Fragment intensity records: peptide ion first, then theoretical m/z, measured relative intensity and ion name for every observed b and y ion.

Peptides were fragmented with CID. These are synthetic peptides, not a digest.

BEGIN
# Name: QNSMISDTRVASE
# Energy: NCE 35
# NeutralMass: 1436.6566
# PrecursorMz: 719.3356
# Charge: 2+
MZ=235.092; h=10; annotation=y2
MZ=243.109; h=3; annotation=b2
MZ=306.130; h=3; annotation=y3
MZ=330.141; h=4; annotation=b3
MZ=405.198; h=5; annotation=y4
MZ=461.181; h=5; annotation=b4
MZ=489.249; h=1; annotation=y9^2+
MZ=517.240; h=3; annotation=b9^2+
MZ=554.769; h=2; annotation=y10^2+
MZ=561.299; h=13; annotation=y5
MZ=566.774; h=6; annotation=b10^2+
MZ=574.265; h=13; annotation=b5
MZ=598.285; h=4; annotation=y11^2+
MZ=602.293; h=22; annotation=b11^2+
MZ=645.809; h=15; annotation=b12^2+
MZ=655.306; h=7; annotation=y12^2+
MZ=661.297; h=4; annotation=b6
MZ=662.347; h=34; annotation=y6
MZ=776.324; h=11; annotation=b7
MZ=777.374; h=23; annotation=y7
MZ=864.406; h=100; annotation=y8
MZ=877.372; h=2; annotation=b8
MZ=977.490; h=36; annotation=y9
MZ=1033.473; h=10; annotation=b9
MZ=1108.530; h=9; annotation=y10
MZ=1132.542; h=10; annotation=b10
MZ=1195.562; h=16; annotation=y11
MZ=1203.579; h=12; annotation=b11
END

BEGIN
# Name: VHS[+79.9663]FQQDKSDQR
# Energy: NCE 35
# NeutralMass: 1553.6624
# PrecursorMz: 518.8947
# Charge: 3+
MZ=175.119; h=3; annotation=y1
MZ=209.606; h=3; annotation=y3^2+
MZ=237.135; h=21; annotation=b2
MZ=303.178; h=100; annotation=y2
MZ=317.169; h=4; annotation=y5^2+
MZ=374.683; h=1; annotation=y6^2+
MZ=404.133; h=3; annotation=b3
MZ=418.204; h=1; annotation=y3
MZ=438.712; h=4; annotation=y7^2+
MZ=461.676; h=1; annotation=b7^2+
MZ=502.741; h=9; annotation=y8^2+
MZ=505.237; h=13; annotation=y4
MZ=569.240; h=7; annotation=b9^2+
MZ=576.276; h=12; annotation=y9^2+
MZ=626.753; h=84; annotation=b10^2+
MZ=633.331; h=3; annotation=y5
MZ=659.775; h=26; annotation=y10^2+
MZ=679.260; h=10; annotation=b5
MZ=690.783; h=1; annotation=b11^2+
MZ=728.304; h=3; annotation=y11^2+
MZ=748.358; h=3; annotation=y6
MZ=807.319; h=1; annotation=b6
MZ=922.345; h=4; annotation=b7
END

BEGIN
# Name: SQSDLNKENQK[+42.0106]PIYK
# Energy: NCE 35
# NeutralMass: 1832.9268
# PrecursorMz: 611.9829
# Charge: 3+
MZ=216.098; h=8; annotation=b2
MZ=303.130; h=4; annotation=b3
MZ=310.176; h=3; annotation=y2
MZ=418.157; h=1; annotation=b4
MZ=466.764; h=2; annotation=y7^2+
MZ=520.313; h=5; annotation=y4
MZ=531.241; h=1; annotation=b5
MZ=572.765; h=2; annotation=b10^2+
MZ=595.332; h=5; annotation=y9^2+
MZ=652.354; h=6; annotation=y10^2+
MZ=657.818; h=1; annotation=b11^2+
MZ=690.419; h=4; annotation=y5
MZ=708.896; h=7; annotation=y11^2+
MZ=762.886; h=1; annotation=b13^2+
MZ=766.409; h=19; annotation=y12^2+
MZ=809.925; h=100; annotation=y13^2+
MZ=818.477; h=2; annotation=y6
MZ=844.418; h=2; annotation=b14^2+
END

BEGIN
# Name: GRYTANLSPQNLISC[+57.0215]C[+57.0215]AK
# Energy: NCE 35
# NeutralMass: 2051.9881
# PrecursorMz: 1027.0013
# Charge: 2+
MZ=377.193; h=1; annotation=b3
MZ=378.181; h=10; annotation=y3
MZ=478.241; h=3; annotation=b4
MZ=538.211; h=11; annotation=y4
MZ=549.278; h=5; annotation=b5
MZ=595.786; h=2; annotation=y10^2+
MZ=601.799; h=3; annotation=b11^2+
MZ=625.243; h=74; annotation=y5
MZ=639.302; h=2; annotation=y11^2+
MZ=663.321; h=13; annotation=b6
MZ=695.844; h=2; annotation=y12^2+
MZ=714.883; h=2; annotation=b13^2+
MZ=738.327; h=24; annotation=y6
MZ=758.399; h=3; annotation=b14^2+
MZ=776.405; h=27; annotation=b7
MZ=788.385; h=2; annotation=y14^2+
MZ=838.415; h=3; annotation=b15^2+
MZ=838.908; h=2; annotation=y15^2+
MZ=851.411; h=19; annotation=y7
MZ=863.437; h=100; annotation=b8
MZ=918.430; h=5; annotation=b16^2+
MZ=920.440; h=4; annotation=y16^2+
MZ=953.949; h=8; annotation=b17^2+
MZ=960.490; h=1; annotation=b9
MZ=965.454; h=16; annotation=y8
MZ=998.491; h=6; annotation=y17^2+
MZ=1088.548; h=16; annotation=b10
MZ=1093.513; h=5; annotation=y9
MZ=1190.566; h=100; annotation=y10
MZ=1202.591; h=16; annotation=b11
MZ=1277.598; h=45; annotation=y11
MZ=1315.675; h=30; annotation=b12
MZ=1390.682; h=10; annotation=y12
MZ=1428.759; h=88; annotation=b13
MZ=1504.725; h=6; annotation=y13
MZ=1515.791; h=17; annotation=b14
MZ=1575.762; h=2; annotation=y14
MZ=1675.822; h=5; annotation=b15
MZ=1676.809; h=7; annotation=y15
MZ=1835.853; h=3; annotation=b16
MZ=1839.873; h=3; annotation=y16
MZ=1906.890; h=3; annotation=b17
END

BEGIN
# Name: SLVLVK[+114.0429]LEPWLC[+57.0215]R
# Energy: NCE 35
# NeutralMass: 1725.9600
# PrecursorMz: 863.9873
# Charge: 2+
MZ=300.192; h=7; annotation=b3
MZ=335.150; h=6; annotation=y2
MZ=413.276; h=10; annotation=b4
MZ=448.234; h=4; annotation=y3
MZ=512.344; h=8; annotation=b5
MZ=608.319; h=7; annotation=y8^2+
MZ=634.313; h=6; annotation=y4
MZ=640.374; h=2; annotation=b10^2+
MZ=657.853; h=14; annotation=y9^2+
MZ=696.916; h=8; annotation=b11^2+
MZ=714.395; h=21; annotation=y10^2+
MZ=731.366; h=100; annotation=y5
MZ=754.482; h=9; annotation=b6
MZ=763.929; h=9; annotation=y11^2+
MZ=776.931; h=2; annotation=b12^2+
MZ=820.471; h=10; annotation=y12^2+
MZ=973.492; h=31; annotation=y7
MZ=996.609; h=34; annotation=b8
MZ=1093.662; h=3; annotation=b9
MZ=1215.630; h=29; annotation=y8
MZ=1279.741; h=3; annotation=b10
MZ=1314.699; h=6; annotation=y9
MZ=1392.825; h=6; annotation=b11
MZ=1427.783; h=3; annotation=y10
MZ=1552.856; h=4; annotation=b12
END

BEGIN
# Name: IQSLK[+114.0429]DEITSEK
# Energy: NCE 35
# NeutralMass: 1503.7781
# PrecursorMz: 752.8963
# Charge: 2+
MZ=242.150; h=15; annotation=b2
MZ=276.155; h=4; annotation=y2
MZ=329.182; h=10; annotation=b3
MZ=353.685; h=2; annotation=y6^2+
MZ=363.187; h=15; annotation=y3
MZ=442.266; h=2; annotation=b4
MZ=464.235; h=33; annotation=y4
MZ=464.740; h=12; annotation=b7^2+
MZ=521.282; h=2; annotation=b8^2+
MZ=532.267; h=14; annotation=y8^2+
MZ=571.806; h=2; annotation=b9^2+
MZ=577.319; h=13; annotation=y5
MZ=588.809; h=5; annotation=y9^2+
MZ=615.322; h=3; annotation=b10^2+
MZ=632.325; h=69; annotation=y10^2+
MZ=679.844; h=3; annotation=b11^2+
MZ=684.404; h=18; annotation=b5
MZ=696.354; h=75; annotation=y11^2+
MZ=706.362; h=17; annotation=y6
MZ=799.431; h=6; annotation=b6
MZ=821.389; h=52; annotation=y7
MZ=928.473; h=8; annotation=b7
MZ=1041.557; h=17; annotation=b8
MZ=1063.527; h=38; annotation=y8
MZ=1142.605; h=9; annotation=b9
MZ=1176.611; h=17; annotation=y9
MZ=1229.637; h=5; annotation=b10
MZ=1263.643; h=100; annotation=y10
MZ=1358.680; h=7; annotation=b11
END

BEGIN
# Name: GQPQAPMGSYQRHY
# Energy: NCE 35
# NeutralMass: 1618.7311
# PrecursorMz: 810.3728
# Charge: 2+
MZ=475.241; h=1; annotation=y3
MZ=482.236; h=3; annotation=b5
MZ=605.277; h=3; annotation=y10^2+
MZ=710.329; h=1; annotation=b7
MZ=717.833; h=100; annotation=y12^2+
MZ=719.836; h=13; annotation=b13^2+
MZ=766.363; h=2; annotation=y5
MZ=853.395; h=1; annotation=y6
MZ=910.417; h=3; annotation=y7
MZ=1138.510; h=25; annotation=y9
MZ=1209.547; h=6; annotation=y10
MZ=1301.606; h=2; annotation=b12
MZ=1434.658; h=3; annotation=y12
END

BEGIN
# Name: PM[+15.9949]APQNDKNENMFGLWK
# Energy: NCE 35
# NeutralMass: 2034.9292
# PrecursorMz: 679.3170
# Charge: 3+
MZ=245.095; h=12; annotation=b2
MZ=252.152; h=6; annotation=y4^2+
MZ=316.133; h=15; annotation=b3
MZ=333.192; h=8; annotation=y2
MZ=446.276; h=1; annotation=y3
MZ=503.298; h=9; annotation=y4
MZ=506.729; h=7; annotation=b9^2+
MZ=512.750; h=1; annotation=y8^2+
MZ=541.244; h=11; annotation=b5
MZ=569.771; h=3; annotation=y9^2+
MZ=571.251; h=9; annotation=b10^2+
MZ=628.272; h=7; annotation=b11^2+
MZ=633.819; h=15; annotation=y10^2+
MZ=650.366; h=20; annotation=y5
MZ=655.287; h=6; annotation=b6
MZ=691.332; h=2; annotation=y11^2+
MZ=693.792; h=3; annotation=b12^2+
MZ=748.354; h=6; annotation=y12^2+
MZ=767.327; h=4; annotation=b13^2+
MZ=770.314; h=14; annotation=b7
MZ=781.407; h=9; annotation=y6
MZ=795.837; h=6; annotation=b14^2+
MZ=812.383; h=3; annotation=y13^2+
MZ=852.379; h=22; annotation=b15^2+
MZ=860.909; h=76; annotation=y14^2+
MZ=895.449; h=13; annotation=y7
MZ=896.428; h=100; annotation=y15^2+
MZ=898.409; h=4; annotation=b8
MZ=945.419; h=6; annotation=b16^2+
MZ=969.945; h=22; annotation=y16^2+
MZ=1024.492; h=9; annotation=y8
MZ=1138.535; h=14; annotation=y9
MZ=1266.630; h=3; annotation=y10
END

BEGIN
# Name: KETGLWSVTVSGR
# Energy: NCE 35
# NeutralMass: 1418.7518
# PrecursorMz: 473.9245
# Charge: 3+
MZ=175.119; h=4; annotation=y1
MZ=209.624; h=3; annotation=y4^2+
MZ=232.140; h=19; annotation=y2
MZ=260.148; h=17; annotation=y5^2+
MZ=309.682; h=8; annotation=y6^2+
MZ=319.172; h=55; annotation=y3
MZ=353.198; h=6; annotation=y7^2+
MZ=358.192; h=7; annotation=b6^2+
MZ=359.193; h=4; annotation=b3
MZ=401.708; h=13; annotation=b7^2+
MZ=416.214; h=4; annotation=b4
MZ=418.241; h=55; annotation=y4
MZ=446.238; h=9; annotation=y8^2+
MZ=451.243; h=30; annotation=b8^2+
MZ=501.766; h=66; annotation=b9^2+
MZ=502.780; h=6; annotation=y9^2+
MZ=519.289; h=100; annotation=y5
MZ=529.298; h=12; annotation=b5
MZ=531.291; h=2; annotation=y10^2+
MZ=551.301; h=42; annotation=b10^2+
MZ=581.814; h=2; annotation=y11^2+
MZ=594.817; h=40; annotation=b11^2+
MZ=618.357; h=9; annotation=y6
MZ=623.327; h=2; annotation=b12^2+
MZ=646.336; h=6; annotation=y12^2+
MZ=705.389; h=6; annotation=y7
MZ=715.377; h=10; annotation=b6
MZ=802.409; h=8; annotation=b7
MZ=901.478; h=11; annotation=b8
MZ=1002.525; h=2; annotation=b9
END

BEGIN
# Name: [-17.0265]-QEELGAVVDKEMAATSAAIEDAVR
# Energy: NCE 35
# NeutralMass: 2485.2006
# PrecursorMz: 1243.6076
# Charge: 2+
MZ=345.224; h=3; annotation=y3
MZ=370.124; h=5; annotation=b3
MZ=460.251; h=17; annotation=y4
MZ=483.209; h=17; annotation=b4
MZ=540.230; h=84; annotation=b5
MZ=589.294; h=22; annotation=y5
MZ=611.267; h=87; annotation=b6
MZ=653.327; h=9; annotation=y13^2+
MZ=656.808; h=3; annotation=b12^2+
MZ=692.327; h=2; annotation=b13^2+
MZ=702.378; h=20; annotation=y6
MZ=710.336; h=39; annotation=b7
MZ=727.845; h=3; annotation=b14^2+
MZ=773.415; h=33; annotation=y7
MZ=778.369; h=2; annotation=b15^2+
MZ=781.896; h=18; annotation=y15^2+
MZ=809.404; h=15; annotation=b8
MZ=821.885; h=5; annotation=b16^2+
MZ=839.409; h=6; annotation=y16^2+
MZ=844.452; h=34; annotation=y8
MZ=857.404; h=4; annotation=b17^2+
MZ=888.943; h=17; annotation=y17^2+
MZ=892.922; h=3; annotation=b18^2+
MZ=924.431; h=6; annotation=b9
MZ=931.484; h=66; annotation=y9
MZ=938.478; h=13; annotation=y18^2+
MZ=949.464; h=4; annotation=b19^2+
MZ=1002.507; h=27; annotation=y20^2+
MZ=1013.986; h=12; annotation=b20^2+
MZ=1032.532; h=90; annotation=y10
MZ=1052.526; h=8; annotation=b10
MZ=1059.049; h=18; annotation=y21^2+
MZ=1071.499; h=7; annotation=b21^2+
MZ=1103.569; h=100; annotation=y11
MZ=1107.018; h=6; annotation=b22^2+
MZ=1123.570; h=13; annotation=y22^2+
MZ=1156.552; h=14; annotation=b23^2+
MZ=1174.606; h=87; annotation=y12
MZ=1181.568; h=37; annotation=b11
MZ=1188.092; h=25; annotation=y23^2+
MZ=1305.647; h=95; annotation=y13
MZ=1312.609; h=15; annotation=b12
MZ=1383.646; h=9; annotation=b13
MZ=1434.689; h=81; annotation=y14
MZ=1454.683; h=5; annotation=b14
MZ=1555.731; h=6; annotation=b15
MZ=1562.784; h=61; annotation=y15
MZ=1642.763; h=4; annotation=b16
MZ=1677.811; h=66; annotation=y16
MZ=1713.800; h=3; annotation=b17
MZ=1776.880; h=44; annotation=y17
MZ=1784.837; h=3; annotation=b18
MZ=1875.948; h=12; annotation=y18
MZ=1897.921; h=3; annotation=b19
MZ=1946.985; h=3; annotation=y19
END

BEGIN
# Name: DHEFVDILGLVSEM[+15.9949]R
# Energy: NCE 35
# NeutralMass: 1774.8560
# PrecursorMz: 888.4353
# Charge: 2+
MZ=253.093; h=3; annotation=b2
MZ=322.154; h=4; annotation=y2
MZ=382.136; h=16; annotation=b3
MZ=451.197; h=6; annotation=y3
MZ=485.237; h=3; annotation=b8^2+
MZ=513.748; h=3; annotation=b9^2+
MZ=529.204; h=16; annotation=b4
MZ=538.229; h=31; annotation=y4
MZ=574.803; h=3; annotation=y10^2+
MZ=619.824; h=4; annotation=b11^2+
MZ=624.337; h=3; annotation=y11^2+
MZ=628.273; h=25; annotation=b5
MZ=637.297; h=24; annotation=y5
MZ=697.871; h=6; annotation=y12^2+
MZ=727.862; h=1; annotation=b13^2+
MZ=743.299; h=33; annotation=b6
MZ=750.381; h=18; annotation=y6
MZ=762.392; h=4; annotation=y13^2+
MZ=801.379; h=4; annotation=b14^2+
MZ=807.403; h=75; annotation=y7
MZ=830.922; h=33; annotation=y14^2+
MZ=856.384; h=100; annotation=b7
MZ=920.487; h=37; annotation=y8
MZ=969.468; h=58; annotation=b8
MZ=1026.489; h=13; annotation=b9
MZ=1033.571; h=18; annotation=y9
MZ=1139.573; h=21; annotation=b10
MZ=1148.598; h=37; annotation=y10
MZ=1238.642; h=31; annotation=b11
MZ=1247.666; h=22; annotation=y11
MZ=1325.674; h=3; annotation=b12
MZ=1394.735; h=19; annotation=y12
MZ=1454.716; h=3; annotation=b13
MZ=1523.777; h=12; annotation=y13
MZ=1601.752; h=3; annotation=b14
END

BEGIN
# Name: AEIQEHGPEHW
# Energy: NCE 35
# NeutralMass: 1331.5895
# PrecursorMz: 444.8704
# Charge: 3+
MZ=201.087; h=10; annotation=b2
MZ=205.097; h=1; annotation=y1
MZ=314.171; h=1; annotation=b3
MZ=510.220; h=10; annotation=y8^2+
MZ=564.757; h=2; annotation=b10^2+
MZ=566.762; h=100; annotation=y9^2+
MZ=625.273; h=1; annotation=y5
MZ=631.283; h=5; annotation=y10^2+
END